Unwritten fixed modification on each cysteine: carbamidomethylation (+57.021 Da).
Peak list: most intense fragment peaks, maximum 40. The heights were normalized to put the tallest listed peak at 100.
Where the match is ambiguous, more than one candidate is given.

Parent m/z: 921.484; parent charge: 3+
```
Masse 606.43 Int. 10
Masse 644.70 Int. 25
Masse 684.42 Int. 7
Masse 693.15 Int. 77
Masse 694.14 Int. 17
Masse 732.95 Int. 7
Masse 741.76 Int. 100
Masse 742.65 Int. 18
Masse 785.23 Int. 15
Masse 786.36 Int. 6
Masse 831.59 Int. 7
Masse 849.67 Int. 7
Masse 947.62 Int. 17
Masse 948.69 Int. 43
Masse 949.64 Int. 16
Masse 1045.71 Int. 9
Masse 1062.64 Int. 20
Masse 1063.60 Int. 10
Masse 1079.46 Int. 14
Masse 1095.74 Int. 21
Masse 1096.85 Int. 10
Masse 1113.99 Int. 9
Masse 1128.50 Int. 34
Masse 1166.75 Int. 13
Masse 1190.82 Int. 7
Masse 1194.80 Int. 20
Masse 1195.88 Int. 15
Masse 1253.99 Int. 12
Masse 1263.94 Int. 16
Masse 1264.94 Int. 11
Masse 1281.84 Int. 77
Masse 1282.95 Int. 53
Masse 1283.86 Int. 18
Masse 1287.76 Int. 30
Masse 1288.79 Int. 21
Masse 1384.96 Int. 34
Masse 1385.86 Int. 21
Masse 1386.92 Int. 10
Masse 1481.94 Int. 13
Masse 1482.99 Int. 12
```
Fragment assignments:
m/z 606.43: y(5)
m/z 947.62: y(8) +NNL
m/z 1062.64: y(9) +D
m/z 1190.82: y(10) +K
m/z 1287.76: y(11) +P
m/z 644.70: y(11)²⁺
m/z 1384.96: y(12) +P
m/z 693.15: y(12)²⁺
m/z 1481.94: y(13) +P
m/z 741.76: y(13)²⁺
m/z 785.23: y(14)²⁺ +S
m/z 849.67: b(8)
m/z 948.69: b(9) +V
m/z 1095.74: b(10) +F
m/z 1194.80: b(11) +V
m/z 1281.84: b(12) +S
m/z 1079.46: b(20)²⁺
m/z 831.59: b(8)-H2O
m/z 1113.99: y(20)²⁺ or b(21)-H2O²⁺
m/z 949.64: b(9) 13C
m/z 1063.60: y(9) 13C
m/z 1096.85: b(10) 13C
m/z 1195.88: b(11) 13C
m/z 1282.95: b(12) 13C
m/z 1288.79: y(11) 13C
m/z 1385.86: y(12) 13C
m/z 1482.99: y(13) 13C
Peptide call: (-17.03)-QVAVRPQSVFVSPPPKDNNLSCALR (very high)
Modified residues: cyclisation to pyroglutamate on the N-terminus
Chemical formula: C121H196N36O36S
Monoisotopic mass: 2761.4334 Da
Bond coverage: 11 of 24
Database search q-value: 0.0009
From protein: SH3 and PX domain-containing protein 2A (SH3PXD2A, Q5TCZ1)
Protein positions: 974-998
Precursor neutral mass: 2761.430 Da
Order taken from the database: Q1-S8, N18-L20, S21-R25

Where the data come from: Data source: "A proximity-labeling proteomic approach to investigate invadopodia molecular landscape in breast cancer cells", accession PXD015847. Organism: Homo sapiens. Digestion protease: trypsin. Acquired on LTQ Orbitrap Velos. Fragment m/z values are accurate only to about 0.5.